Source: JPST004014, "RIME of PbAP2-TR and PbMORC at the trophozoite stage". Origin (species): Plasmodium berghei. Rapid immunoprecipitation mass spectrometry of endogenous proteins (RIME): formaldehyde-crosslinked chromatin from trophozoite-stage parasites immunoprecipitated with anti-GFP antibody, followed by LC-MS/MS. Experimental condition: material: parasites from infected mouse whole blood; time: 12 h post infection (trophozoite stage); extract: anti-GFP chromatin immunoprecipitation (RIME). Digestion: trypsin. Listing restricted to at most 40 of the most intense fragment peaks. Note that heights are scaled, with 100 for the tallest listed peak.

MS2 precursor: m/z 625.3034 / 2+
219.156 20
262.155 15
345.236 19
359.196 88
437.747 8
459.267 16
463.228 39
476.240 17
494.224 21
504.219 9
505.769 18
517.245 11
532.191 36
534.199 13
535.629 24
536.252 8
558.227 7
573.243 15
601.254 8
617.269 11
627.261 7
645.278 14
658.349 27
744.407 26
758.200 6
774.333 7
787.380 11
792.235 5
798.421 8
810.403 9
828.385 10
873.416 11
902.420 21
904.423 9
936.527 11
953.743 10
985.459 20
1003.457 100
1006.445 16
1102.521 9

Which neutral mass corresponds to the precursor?
The calculation (m/z − 1.00728) × 2 returns 1248.592 Da.

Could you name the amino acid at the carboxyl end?
Lysine (K).

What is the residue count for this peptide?
Peptide length = 11 residues.

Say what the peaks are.
359.196: y3+ | 658.349: y6+ | 787.380: y7+ | 873.416: b8-H2O+ | 902.420: y8+ | 985.459: y9-H2O+ | 1003.457: y9+ | 1102.521: y10+

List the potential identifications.
1. FVTDEEGIPDK (0.99)